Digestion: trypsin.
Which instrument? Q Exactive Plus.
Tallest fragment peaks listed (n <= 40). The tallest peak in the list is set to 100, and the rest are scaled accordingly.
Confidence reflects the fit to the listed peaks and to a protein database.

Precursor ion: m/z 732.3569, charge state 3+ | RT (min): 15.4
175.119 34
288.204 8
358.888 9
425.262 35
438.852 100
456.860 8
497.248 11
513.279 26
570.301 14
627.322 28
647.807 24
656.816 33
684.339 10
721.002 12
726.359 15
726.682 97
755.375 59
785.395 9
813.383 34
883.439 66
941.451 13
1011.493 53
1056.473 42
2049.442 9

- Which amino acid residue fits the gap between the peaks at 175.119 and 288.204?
  Here the gap is 113.085, a match for leucine or isoleucine (L/I) with its residue mass of 113.084.

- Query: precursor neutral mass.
  2194.049 Da, calculated as (m/z − 1.00728) × 3.

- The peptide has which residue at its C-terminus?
  It is arginine (R).

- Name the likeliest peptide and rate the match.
  RDGALNGEQDKQQSNEHLR - high

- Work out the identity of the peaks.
  175.119 is y1 | 288.204 is y2 | 425.262 is y3 | 755.375 is y6 | 883.439 is y7 | 1011.493 is y8 | 570.301 is y9^2+ | 513.279 is b5 | 627.322 is b6 | 684.339 is b7 | 813.383 is b8 | 941.451 is b9 | 1056.473 is b10 | 656.816 is b12^2+ | 497.248 is y8-18^2+ | 647.807 is b12-18^2+ | 785.395 is a8 | 726.359 is p-18^3+ | 726.682 is p-17^3+

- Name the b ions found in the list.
  b5, b6, b7, b8, b9, b10 and b12.

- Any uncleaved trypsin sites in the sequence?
  The enzyme failed to cut after R1 and K11, giving a count of 2.

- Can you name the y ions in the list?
  y1, y2, y3, y6, y7, y8 and y9.

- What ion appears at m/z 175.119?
  You are looking at y1 at m/z 175.119, which corresponds to the last residue (R), charge 1+.